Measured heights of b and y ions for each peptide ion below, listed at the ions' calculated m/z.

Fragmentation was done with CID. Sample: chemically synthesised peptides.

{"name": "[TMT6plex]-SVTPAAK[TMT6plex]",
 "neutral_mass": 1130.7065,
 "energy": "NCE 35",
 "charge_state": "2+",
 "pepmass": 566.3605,
 "Mz": [308.205, 317.202, 358.729, 376.276, 416.271, 447.313, 517.318, 518.350, 614.371, 615.403, 685.408, 716.450, 756.445, 815.519],
 "ab": [10, 240, 30, 200, 330, 150, 640, 210, 60, 1000, 90, 420, 90, 200],
 "annotation": ["y4++", "b1+", "y5++", "y1+", "b2+", "y2+", "b3+", "y3+", "b4+", "y4+", "b5+", "y5+", "b6+", "y6+"]}

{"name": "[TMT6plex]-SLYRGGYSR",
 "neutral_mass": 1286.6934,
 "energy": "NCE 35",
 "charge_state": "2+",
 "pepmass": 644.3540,
 "Mz": [317.202, 375.229, 430.286, 482.236, 513.782, 539.257, 557.298, 593.350, 749.451, 1113.589],
 "ab": [200, 200, 300, 200, 200, 800, 1000, 500, 400, 700],
 "annotation": ["b1+", "b4++", "b2+", "y4+", "b7++", "y5+", "b8++", "b3+", "b4+", "b8+"]}

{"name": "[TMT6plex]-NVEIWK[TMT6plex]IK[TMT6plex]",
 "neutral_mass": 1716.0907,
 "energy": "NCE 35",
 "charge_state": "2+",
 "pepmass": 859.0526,
 "Mz": [344.213, 376.276, 443.282, 489.360, 516.852, 572.324, 573.394, 614.876, 637.915, 671.418, 685.408, 687.450, 846.618, 871.488, 1032.697, 1145.781, 1228.745, 1274.824, 1341.829, 1373.892],
 "ab": [350, 460, 270, 350, 80, 1000, 320, 450, 60, 230, 490, 150, 350, 160, 850, 510, 410, 380, 320, 160],
 "annotation": ["b1+", "y1+", "b2+", "y2+", "y4++", "b3+", "y5++", "b6++", "y6++", "b7++", "b4+", "y7++", "y3+", "b5+", "y4+", "y5+", "b6+", "y6+", "b7+", "y7+"]}

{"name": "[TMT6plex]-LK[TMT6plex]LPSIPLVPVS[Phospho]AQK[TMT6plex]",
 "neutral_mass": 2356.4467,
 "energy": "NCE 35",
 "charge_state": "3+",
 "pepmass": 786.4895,
 "Mz": [288.189, 343.254, 376.276, 407.302, 421.223, 469.749, 499.344, 504.334, 519.283, 555.886, 575.371, 604.413, 624.352, 660.955, 680.894, 700.512, 710.489, 724.410, 742.370, 759.015, 808.549, 813.596, 829.478, 841.438, 892.049, 910.649, 938.491, 991.596, 997.681, 1008.107, 1037.559, 1110.765, 1150.643, 1247.696, 1320.902, 1419.970],
 "ab": [10, 20, 180, 30, 170, 180, 60, 40, 20, 330, 110, 50, 60, 290, 20, 50, 1000, 60, 150, 180, 20, 50, 20, 190, 10, 90, 180, 40, 20, 20, 20, 130, 40, 40, 20, 90],
 "annotation": ["y3++", "b1+", "y1+", "b3++", "y5++", "y6++", "b5++", "y2+", "y7++", "b6++", "y3+", "b7++", "y9++", "b8++", "y10++", "b2+", "b9++", "y11++", "y4+", "b10++", "b11++", "b3+", "y13++", "y5+", "b12++", "b4+", "y6+", "b14++", "b5+", "y14++", "y7+", "b6+", "y8+", "y9+", "b8+", "b9+"]}